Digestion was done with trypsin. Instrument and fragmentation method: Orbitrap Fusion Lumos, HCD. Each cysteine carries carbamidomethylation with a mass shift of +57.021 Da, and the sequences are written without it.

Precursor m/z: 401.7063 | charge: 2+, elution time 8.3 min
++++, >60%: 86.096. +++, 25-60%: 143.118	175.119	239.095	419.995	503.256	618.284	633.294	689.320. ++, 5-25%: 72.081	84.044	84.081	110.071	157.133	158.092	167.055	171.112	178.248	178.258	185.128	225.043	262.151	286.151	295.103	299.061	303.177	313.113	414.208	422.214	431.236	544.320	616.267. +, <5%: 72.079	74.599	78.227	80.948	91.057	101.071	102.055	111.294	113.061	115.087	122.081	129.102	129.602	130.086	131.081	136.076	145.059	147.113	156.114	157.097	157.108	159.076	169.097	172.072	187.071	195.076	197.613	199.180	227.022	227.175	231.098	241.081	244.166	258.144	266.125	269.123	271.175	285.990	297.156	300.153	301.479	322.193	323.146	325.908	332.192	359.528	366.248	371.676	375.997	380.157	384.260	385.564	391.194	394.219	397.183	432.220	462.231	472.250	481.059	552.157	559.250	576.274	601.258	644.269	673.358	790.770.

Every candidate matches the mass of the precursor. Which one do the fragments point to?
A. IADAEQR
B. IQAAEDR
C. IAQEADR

Option A: IADAEQR. Matched fragment ions of the b and y series: 8 for A, 2 for B and 4 for C.

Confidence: near certain
What each peak is: [(175.119, "y1"), (303.177, "y2"), (432.220, "y3"), (503.256, "y4"), (618.284, "y5"), (689.320, "y6"), (185.128, "b2"), (300.153, "b3"), (157.108, "y1-H2O"), (158.092, "y1-NH3"), (286.151, "y2-NH3"), (414.208, "y3-H2O"), (601.258, "y5-NH3"), (157.133, "a2"), (84.044, "Imm-E-H2O"), (86.096, "Imm-L/I"), (101.071, "Imm-Q"), (102.055, "Imm-E")]